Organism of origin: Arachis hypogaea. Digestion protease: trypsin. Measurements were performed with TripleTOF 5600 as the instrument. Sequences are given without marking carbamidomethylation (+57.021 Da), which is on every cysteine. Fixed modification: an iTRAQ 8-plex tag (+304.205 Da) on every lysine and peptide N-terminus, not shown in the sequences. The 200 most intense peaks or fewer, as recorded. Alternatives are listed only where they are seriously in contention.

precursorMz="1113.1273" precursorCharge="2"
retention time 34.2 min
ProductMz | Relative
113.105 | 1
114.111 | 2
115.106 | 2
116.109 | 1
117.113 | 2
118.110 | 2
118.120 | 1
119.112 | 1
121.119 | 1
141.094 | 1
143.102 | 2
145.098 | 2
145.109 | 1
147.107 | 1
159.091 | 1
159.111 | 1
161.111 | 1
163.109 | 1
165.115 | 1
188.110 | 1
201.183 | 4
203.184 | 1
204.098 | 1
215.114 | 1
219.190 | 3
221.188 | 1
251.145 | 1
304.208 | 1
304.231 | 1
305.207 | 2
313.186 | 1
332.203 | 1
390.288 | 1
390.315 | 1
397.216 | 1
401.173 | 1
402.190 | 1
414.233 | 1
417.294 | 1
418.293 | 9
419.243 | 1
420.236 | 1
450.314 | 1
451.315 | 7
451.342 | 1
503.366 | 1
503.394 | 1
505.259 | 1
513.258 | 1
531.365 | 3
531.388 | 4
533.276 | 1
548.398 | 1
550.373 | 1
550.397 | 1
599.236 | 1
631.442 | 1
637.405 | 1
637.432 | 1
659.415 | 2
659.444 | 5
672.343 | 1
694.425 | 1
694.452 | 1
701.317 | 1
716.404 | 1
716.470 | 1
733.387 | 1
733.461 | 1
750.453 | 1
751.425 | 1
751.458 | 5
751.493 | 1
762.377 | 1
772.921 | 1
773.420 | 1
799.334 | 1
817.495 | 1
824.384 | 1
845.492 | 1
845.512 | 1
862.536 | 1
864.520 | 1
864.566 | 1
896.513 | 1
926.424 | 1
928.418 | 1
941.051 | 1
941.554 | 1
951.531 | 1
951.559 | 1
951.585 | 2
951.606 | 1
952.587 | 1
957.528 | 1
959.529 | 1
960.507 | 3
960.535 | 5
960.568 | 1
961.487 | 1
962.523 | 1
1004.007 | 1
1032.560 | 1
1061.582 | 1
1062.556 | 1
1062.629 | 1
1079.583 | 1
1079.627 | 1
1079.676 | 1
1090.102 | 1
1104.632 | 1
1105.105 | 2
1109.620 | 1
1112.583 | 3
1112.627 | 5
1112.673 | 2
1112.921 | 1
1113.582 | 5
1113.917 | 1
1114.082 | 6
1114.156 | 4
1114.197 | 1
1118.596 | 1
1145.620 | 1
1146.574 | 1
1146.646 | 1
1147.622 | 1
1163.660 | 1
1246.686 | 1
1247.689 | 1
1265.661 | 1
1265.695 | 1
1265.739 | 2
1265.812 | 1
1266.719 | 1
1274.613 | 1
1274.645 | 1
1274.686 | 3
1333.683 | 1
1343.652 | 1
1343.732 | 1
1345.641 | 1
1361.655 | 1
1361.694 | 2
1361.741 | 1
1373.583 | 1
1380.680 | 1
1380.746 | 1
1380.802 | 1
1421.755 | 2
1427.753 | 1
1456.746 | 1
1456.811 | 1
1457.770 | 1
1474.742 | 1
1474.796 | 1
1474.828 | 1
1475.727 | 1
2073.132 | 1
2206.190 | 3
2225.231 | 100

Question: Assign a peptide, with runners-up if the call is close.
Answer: LLQGEDWQSIGGSVK
Assignment confidence: 99%

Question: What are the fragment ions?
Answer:
451.315	y1
550.397	y2
637.432	y3
694.452	y4
751.458	y5
864.566	y6
951.585	y7
1079.627	y8
1265.695	y9
1380.746	y10
418.293	b1
531.388	b2
659.444	b3
716.470	b4
845.512	b5
960.535	b6
1274.686	b8
1361.694	b9
1474.796	b10
733.461	y5-H2O
1062.629	y8-NH3
1457.770	b10-NH3
503.394	a2
631.442	a3
1246.686	a8
1104.632	prec-NH3^2+
159.091	Imm-W
113.105	reporter ion
114.111	reporter ion
115.106	reporter ion
116.109	reporter ion
117.113	reporter ion
118.110	reporter ion
118.120	reporter ion
119.112	reporter ion
121.119	reporter ion
952.587	y7 iso1
1247.689	a8 iso1